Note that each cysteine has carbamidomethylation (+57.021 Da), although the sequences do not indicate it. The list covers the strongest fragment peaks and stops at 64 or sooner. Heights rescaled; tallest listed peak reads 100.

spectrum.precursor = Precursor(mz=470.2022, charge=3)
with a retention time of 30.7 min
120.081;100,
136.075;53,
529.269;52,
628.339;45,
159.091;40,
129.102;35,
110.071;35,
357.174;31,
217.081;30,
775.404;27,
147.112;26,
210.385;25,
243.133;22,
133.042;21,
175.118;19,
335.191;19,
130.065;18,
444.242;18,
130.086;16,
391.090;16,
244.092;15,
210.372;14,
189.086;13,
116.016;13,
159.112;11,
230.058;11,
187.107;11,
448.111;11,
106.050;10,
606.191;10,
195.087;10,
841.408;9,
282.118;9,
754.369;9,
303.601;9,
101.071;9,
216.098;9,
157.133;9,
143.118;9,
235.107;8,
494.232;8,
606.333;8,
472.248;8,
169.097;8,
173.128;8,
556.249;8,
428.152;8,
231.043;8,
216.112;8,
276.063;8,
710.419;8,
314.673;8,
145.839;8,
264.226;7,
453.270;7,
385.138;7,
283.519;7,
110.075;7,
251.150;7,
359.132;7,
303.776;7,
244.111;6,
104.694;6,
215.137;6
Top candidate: CDDGWFVGHSTK (prob. 99%)
Chemical formula: C61H85N17O20S; Theoretical neutral mass: 1407.5877 Da; Matched intensity: 49%; Backbone bonds with an ion: 9 of 11; From protein: Sorbin and SH3 domain-containing protein 1 homolog isoform X1 (LOC116305057, A0A6P8IXZ5); Location: 897-908; Measured neutral mass: 1407.585 Da
Fragment matches:
120.081;100 "Imm-F",
136.075;53 "none",
529.269;52 "y5",
628.339;45 "y6",
159.091;40 "Imm-W",
129.102;35 "y1-H2O",
110.071;35 "Imm-H",
357.174;31 "none",
217.081;30 "none",
775.404;27 "y7",
147.112;26 "y1",
210.385;25 "none",
243.133;22 "none",
133.042;21 "a1",
175.118;19 "none",
335.191;19 "y3",
130.065;18 "none",
444.242;18 "none",
130.086;16 "y1-NH3",
391.090;16 "b3",
244.092;15 "none",
210.372;14 "none",
189.086;13 "ST internal",
116.016;13 "none",
159.112;11 "none",
230.058;11 "none",
187.107;11 "none",
448.111;11 "b4",
106.050;10 "none",
606.191;10 "none",
195.087;10 "GH internal",
841.408;9 "none",
282.118;9 "GHS internal",
754.369;9 "none",
303.601;9 "none",
101.071;9 "none",
216.098;9 "none",
157.133;9 "none",
143.118;9 "none",
235.107;8 "none",
494.232;8 "none",
606.333;8 "none",
472.248;8 "y4",
169.097;8 "none",
173.128;8 "none",
556.249;8 "none",
428.152;8 "none",
231.043;8 "none",
216.112;8 "none",
276.063;8 "b2",
710.419;8 "none",
314.673;8 "y6^2",
145.839;8 "none",
264.226;7 "none",
453.270;7 "none",
385.138;7 "none",
283.519;7 "none",
110.075;7 "none",
251.150;7 "none",
359.132;7 "DGW internal",
303.776;7 "none",
244.111;6 "none",
104.694;6 "none",
215.137;6 "none"

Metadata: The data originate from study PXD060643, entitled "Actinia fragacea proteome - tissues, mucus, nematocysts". Material from Actinia fragacea was analysed. Conditions of this sample: extract: SDT buffer protein extract, trypsin digest. Digest: trypsin. Mass spectrometer: Q Exactive HF. Fragmentation method: HCD.